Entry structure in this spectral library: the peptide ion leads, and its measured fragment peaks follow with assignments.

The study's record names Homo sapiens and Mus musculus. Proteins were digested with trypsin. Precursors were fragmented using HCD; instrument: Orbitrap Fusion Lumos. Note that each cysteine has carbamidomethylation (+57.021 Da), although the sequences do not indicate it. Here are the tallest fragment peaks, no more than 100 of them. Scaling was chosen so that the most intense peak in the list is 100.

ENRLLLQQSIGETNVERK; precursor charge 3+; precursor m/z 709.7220
> (147.112,13) y1
> (147.975,5)
> (147.984,8)
> (147.992,15)
> (148.003,18)
> (148.011,10)
> (148.020,7)
> (173.128,5) int SI-CO
> (175.089,6)
> (178.053,5)
> (178.274,17)
> (178.284,9)
> (201.123,5) int SI
> (244.165,7)
> (248.160,7)
> (262.139,5)
> (293.112,6)
> (303.213,7) y2
> (312.155,6)
> (367.232,5)
> (382.245,5)
> (391.182,5)
> (400.197,4) b3
> (454.192,7)
> (465.726,5)
> (466.743,12) y8(2+)
> (498.285,6) b8(2+)
> (513.278,4) b4
> (523.785,5)
> (524.284,5)
> (525.229,13)
> (532.795,12) b9-H2O(2+)
> (541.802,8) b9(2+)
> (545.309,5)
> (562.292,6)
> (585.850,23)
> (593.291,5)
> (608.349,9) b5-H2O
> (608.639,15)
> (609.307,15)
> (611.825,9)
> (621.287,6)
> (626.360,25) b5
> (642.896,7)
> (643.359,7)
> (643.863,8)
> (645.368,8) y5
> (646.334,6)
> (651.264,9)
> (655.339,95)
> (661.668,8)
> (667.338,44)
> (671.711,11)
> (685.684,6)
> (686.298,8)
> (692.289,4)
> (692.897,15)
> (701.366,6)
> (704.047,16) precursor-NH3(3+)
> (704.695,8)
> (720.857,7)
> (721.432,4) b6-H2O
> (739.444,38) b6
> (746.413,17) y6
> (762.292,5)
> (776.374,5)
> (780.307,16)
> (783.470,5)
> (810.875,6)
> (824.939,7)
> (867.503,26) b7
> (875.454,14) y7
> (893.383,7)
> (893.467,6)
> (894.395,13)
> (905.481,6)
> (914.472,5) y8-H2O
> (915.451,8) y8-NH3
> (930.487,6)
> (932.477,100) y8
> (941.991,6)
> (942.481,8)
> (955.495,5)
> (964.428,6)
> (991.027,5) b17(2+)
> (995.562,6) b8
> (996.562,7) b8 M+1
> (1018.561,5)
> (1045.561,22) y9
> (1064.584,10) b9-H2O
> (1071.519,6)
> (1072.529,6)
> (1075.567,6)
> (1082.591,19) b9
> (1115.575,5) y10-NH3
> (1132.594,26) y10
> (1171.585,6)
> (1195.677,8) b10
> (1244.630,4)
> (1260.649,11) y11
ID confidence: 99%

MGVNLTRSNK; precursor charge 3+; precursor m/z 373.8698
> (143.081,5)
> (145.097,5)
> (147.113,41) y1
> (157.097,13)
> (159.113,7)
> (164.082,6)
> (166.061,21)
> (169.134,6)
> (173.129,6)
> (178.282,8)
> (181.097,5)
> (181.109,41)
> (187.144,5)
> (189.069,6) b2
> (192.077,45)
> (199.180,4)
> (200.139,11)
> (209.103,100)
> (214.119,4)
> (217.134,25)
> (237.124,10)
> (244.166,4)
> (245.129,43)
> (249.160,5)
> (260.197,6)
> (261.156,6) y2
> (271.140,13) int GVN
> (276.171,10)
> (288.008,5)
> (294.182,66)
> (310.177,5)
> (336.169,8)
> (338.185,9)
> (348.188,6) y3
> (356.071,7)
> (358.068,8)
> (383.928,6)
> (391.234,4)
> (392.197,16)
> (401.738,5)
> (408.223,6) y7-NH3(2+)
> (410.208,5)
> (415.735,5)
> (416.239,6)
> (416.279,7)
> (416.736,19) y7(2+)
> (434.241,6)
> (440.577,8)
> (441.250,20)
> (445.255,8)
> (445.792,5)
> (450.246,8)
> (454.302,5)
> (455.912,6)
> (458.760,4)
> (459.253,15)
> (462.815,9)
> (466.270,5) y8(2+)
> (467.765,12)
> (494.781,14) y9(2+)
> (504.291,6) y4
> (505.278,12)
> (509.284,8)
> (511.341,9)
> (523.282,11)
> (529.282,5)
> (533.293,10)
> (534.272,8)
> (538.303,77)
> (543.279,7)
> (551.792,11)
> (554.378,5)
> (559.868,5)
> (560.305,16) precursor(2+)
> (562.286,5)
> (566.875,15)
> (575.389,31)
> (588.311,9) y5-NH3
> (605.337,42) y5
> (615.821,4)
> (616.325,5)
> (623.915,11)
> (634.341,12)
> (656.308,7)
> (664.821,9)
> (671.330,12)
> (673.333,15)
> (686.358,6)
> (687.344,4)
> (701.395,5) y6-NH3
> (704.369,11)
> (718.421,25) y6
> (728.406,5)
> (730.426,5)
> (798.414,4)
> (814.451,6) y7-H2O
> (815.438,18) y7-NH3
> (832.463,54) y7
> (842.447,9)
> (843.436,9)
ID confidence: 99%

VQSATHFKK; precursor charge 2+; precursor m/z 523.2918
> (140.275,3)
> (142.485,3)
> (145.318,3)
> (147.113,12) y1
> (153.512,3)
> (155.081,20)
> (156.077,5)
> (163.372,3)
> (175.049,3)
> (178.053,17)
> (178.274,23)
> (178.284,11)
> (199.795,4)
> (205.942,3)
> (210.026,5)
> (211.107,14) b2-NH3
> (228.134,20) b2
> (234.144,8)
> (273.821,4)
> (275.125,4)
> (275.207,6) y2
> (315.166,4) b3
> (341.289,4)
> (342.491,5)
> (360.514,4)
> (379.818,4)
> (402.235,4)
> (403.237,6)
> (409.499,4)
> (413.754,7)
> (422.278,7) y3
> (436.713,15)
> (437.214,54)
> (456.240,5)
> (462.911,4)
> (464.754,6) y8-H2O(2+)
> (465.246,16) y8-NH3(2+)
> (473.757,7) y8(2+)
> (483.700,4)
> (501.262,39)
> (505.774,5)
> (514.252,67)
> (514.286,7) precursor-H2O(2+)
> (518.277,4)
> (544.251,9)
> (559.336,9) y4
> (605.300,4)
> (624.307,5) b6
> (647.329,8)
> (660.384,9) y5
> (672.346,5)
> (731.420,8) y6
> (735.830,4)
> (775.365,6)
> (776.366,11)
> (800.442,4) y7-H2O
> (818.452,82) y7
> (856.411,6)
> (871.416,7)
> (872.417,24)
> (873.420,100)
> (929.485,9) y8-NH3
> (946.508,5) y8
ID confidence: 99%

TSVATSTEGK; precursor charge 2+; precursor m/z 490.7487
> (140.035,1)
> (143.081,7)
> (143.118,4) int VA-CO
> (147.113,4) y1
> (156.078,2)
> (159.113,8)
> (161.092,28) a2
> (171.076,8) b2-H2O
> (171.113,4) int VA
> (178.053,13)
> (178.271,4)
> (178.280,19)
> (182.469,2)
> (186.983,2)
> (187.108,3) y2-NH3
> (189.087,31) b2
> (204.134,9) y2
> (210.026,4)
> (212.041,2)
> (225.123,2)
> (265.625,2)
> (270.145,33) b3-H2O
> (288.155,7) b3
> (302.924,2)
> (315.166,5) y3-H2O
> (323.172,3)
> (333.176,6) y3
> (338.170,2) y7-H2O(2+)
> (341.183,3) b4-H2O
> (343.161,3)
> (359.192,3) b4
> (366.964,2)
> (380.198,4)
> (385.247,6)
> (385.581,3)
> (387.704,4) y8-H2O(2+)
> (410.908,4)
> (427.946,12)
> (428.279,6)
> (434.135,2)
> (434.224,6) y4
> (481.744,3) precursor-H2O(2+)
> (512.311,5)
> (520.822,3)
> (521.256,19) y5
> (622.304,50) y6
> (675.330,10) y7-H2O
> (693.341,100) y7
> (774.393,4) y8-H2O
> (792.409,62) y8
> (823.109,2)
> (879.440,14) y9
ID confidence: 99%

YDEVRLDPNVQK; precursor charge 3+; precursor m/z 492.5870
> (147.044,6)
> (147.113,36) y1
> (157.061,71)
> (173.129,6)
> (175.072,45)
> (201.124,30)
> (203.067,49)
> (207.113,6)
> (225.099,29)
> (229.119,12)
> (233.093,15)
> (239.114,7)
> (240.135,8)
> (251.103,20) a2
> (257.161,8) y2-H2O
> (258.145,24) y2-NH3
> (260.198,18)
> (275.172,11) y2
> (276.156,12)
> (279.098,16) b2
> (293.172,6) y5(2+)
> (320.172,6)
> (326.146,7)
> (338.183,9)
> (373.173,6)
> (374.241,6) y3
> (390.199,26)
> (427.183,11)
> (439.231,10)
> (484.289,11)
> (485.280,8) y8(2+)
> (501.232,13)
> (508.253,7)
> (519.242,39)
> (526.774,8)
> (527.274,28)
> (534.813,19) y9(2+)
> (535.779,8)
> (536.280,32)
> (536.781,39)
> (561.272,6)
> (562.281,7)
> (570.289,7)
> (570.791,21)
> (571.293,24)
> (579.294,6)
> (579.796,26)
> (580.297,37)
> (585.337,55) y5
> (590.329,8) y10-H2O(2+)
> (595.320,6)
> (599.334,37) y10(2+)
> (609.826,17)
> (613.332,24)
> (618.826,6)
> (623.822,9)
> (627.333,18)
> (627.834,33)
> (632.326,38)
> (633.329,42)
> (635.837,6)
> (636.338,39)
> (636.840,55)
> (648.336,7) y11-NH3(2+)
> (656.848,100) y11(2+)
> (676.342,6)
> (684.847,7)
> (685.347,20)
> (686.373,32)
> (688.344,9)
> (692.302,6)
> (693.852,17)
> (694.353,44)
> (710.314,9)
> (711.315,15)
> (728.358,51)
> (729.327,6)
> (745.411,10)
> (746.413,14)
> (785.920,7)
> (823.396,9)
> (824.409,14)
> (829.436,10)
> (832.442,17)
> (833.445,32)
> (842.410,8)
> (872.952,11)
> (873.452,14)
> (891.424,9) b7
> (921.460,10)
> (923.496,7)
> (929.973,16)
> (930.475,26)
> (933.489,21)
> (934.492,45)
> (939.454,19)
> (1010.527,10)
> (1038.522,19)
> (1102.516,7) b9
> (1166.581,11)
ID confidence: 99%